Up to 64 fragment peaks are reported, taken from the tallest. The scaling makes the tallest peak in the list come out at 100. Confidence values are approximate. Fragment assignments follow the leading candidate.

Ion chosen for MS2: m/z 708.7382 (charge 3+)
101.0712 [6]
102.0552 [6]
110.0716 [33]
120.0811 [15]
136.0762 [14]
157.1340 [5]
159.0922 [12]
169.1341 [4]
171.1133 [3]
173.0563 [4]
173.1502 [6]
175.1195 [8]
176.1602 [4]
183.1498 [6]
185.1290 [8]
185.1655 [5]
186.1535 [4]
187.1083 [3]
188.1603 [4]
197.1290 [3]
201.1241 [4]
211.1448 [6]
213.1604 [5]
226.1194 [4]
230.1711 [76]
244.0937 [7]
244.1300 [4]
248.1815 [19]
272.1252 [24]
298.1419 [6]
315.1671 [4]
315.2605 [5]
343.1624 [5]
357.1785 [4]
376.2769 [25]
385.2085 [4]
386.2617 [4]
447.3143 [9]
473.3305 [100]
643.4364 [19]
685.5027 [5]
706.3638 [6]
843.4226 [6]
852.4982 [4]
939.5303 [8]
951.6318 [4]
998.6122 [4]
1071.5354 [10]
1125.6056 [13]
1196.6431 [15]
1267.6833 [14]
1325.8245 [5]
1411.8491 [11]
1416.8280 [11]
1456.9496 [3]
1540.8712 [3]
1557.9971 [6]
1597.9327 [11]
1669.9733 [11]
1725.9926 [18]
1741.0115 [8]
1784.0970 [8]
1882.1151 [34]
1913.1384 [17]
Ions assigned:
159.0922 → W immonium
173.0563 → b2
230.1711 → tag ion
244.1300 → a3
272.1252 → b3
376.2769 → y1
385.2085 → b4
473.3305 → y2
998.6122 → y7
1411.8491 → y11
1597.9327 → y12
Possible identities:
- GDVLAAWSGIRPLVTDPK[TMT6plex] (prob. 0.90)
Mods: a TMT 6/10/11-plex tag on K18 | Molecular formula: C94[13C]4H159N24[15N]O27 | Calculated monoisotopic mass: 2123.1942 Da | Mass error: -0.7 ppm | Matched intensity: 38% | Backbone bonds with an ion: 8 of 17 | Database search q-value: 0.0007 | Source protein: Glycerol-3-phosphate dehydrogenase, mitochondrial (GPD2, P43304) | Taxon: Homo sapiens | Neutral mass: 2123.193 Da | Residues the ladder does not order: G1-D2, S8-R11, P12-D16

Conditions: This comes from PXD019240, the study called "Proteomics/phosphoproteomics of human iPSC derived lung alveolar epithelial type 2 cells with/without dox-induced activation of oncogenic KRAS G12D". The sample was obtained from Homo sapiens. Recorded for this sample: strain: iPSC line with NKX2-1 GFP and SFTPC tdTomato reporters; material: iPSC-derived alveolar epithelial type 2 cells; genotype: doxycycline-inducible KRAS G12D in AAVS1; extract: whole proteome; tmt mix: doxycycline vs vehicle. Digestion of the proteins employed trypsin. Mass spectrometer: Q Exactive HF-X. Fragment peaks have been charge-reduced to 1+ wherever their charge could be determined.